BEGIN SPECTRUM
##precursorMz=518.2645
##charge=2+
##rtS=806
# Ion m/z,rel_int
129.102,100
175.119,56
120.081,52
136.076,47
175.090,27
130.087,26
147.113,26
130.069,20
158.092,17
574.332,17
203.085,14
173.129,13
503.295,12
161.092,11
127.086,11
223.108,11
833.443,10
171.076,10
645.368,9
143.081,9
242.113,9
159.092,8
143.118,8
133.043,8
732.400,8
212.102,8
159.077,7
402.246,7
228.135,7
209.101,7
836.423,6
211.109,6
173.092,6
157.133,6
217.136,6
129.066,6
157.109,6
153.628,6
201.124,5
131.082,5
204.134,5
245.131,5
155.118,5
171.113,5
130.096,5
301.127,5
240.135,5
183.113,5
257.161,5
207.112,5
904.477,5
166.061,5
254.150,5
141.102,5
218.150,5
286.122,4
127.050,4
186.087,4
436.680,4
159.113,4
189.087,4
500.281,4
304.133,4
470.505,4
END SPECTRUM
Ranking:
- MATSAATGAVR (firm)
Mods: none
Calculated monoisotopic mass: 1034.5179 Da
Precursor error: -3.3 ppm
Intensity explained: 28%
Backbone bonds with an ion: 8 of 10
Protein match: Dihydroxy-acid dehydratase (ilvD, A0ABX1U241)
Position in protein: 600-610
Specificity: one end was not made by the enzyme
Order not shown by the fragments: G8-V10
Identified fragments: 157.109 -> y1-H2O; 158.092 -> y1-NH3; 175.090 -> a2; 175.119 -> y1; 203.085 -> b2; 228.135 -> GAV internal; 257.161 -> y2-NH3; 286.122 -> b3-H2O; 304.133 -> b3; 402.246 -> y4; 503.295 -> y5; 574.332 -> y6; 645.368 -> y7; 732.400 -> y8; 833.443 -> y9; 904.477 -> y10

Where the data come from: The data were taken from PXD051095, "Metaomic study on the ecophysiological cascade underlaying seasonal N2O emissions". Bead-beating in TEAB/NaDOC/B-PER, TCA precipitation, urea, DTT/IAA, trypsin digestion, HLB SPE; nanoLC C18 150-min gradient on Q Exactive Plus, DDA top10 HCD. Sample details: organism: wastewater treatment plant microbial community; extract: total protein, tryptic peptides. Peptides were produced with trypsin as the protease. Acquired on Q Exactive Plus with HCD.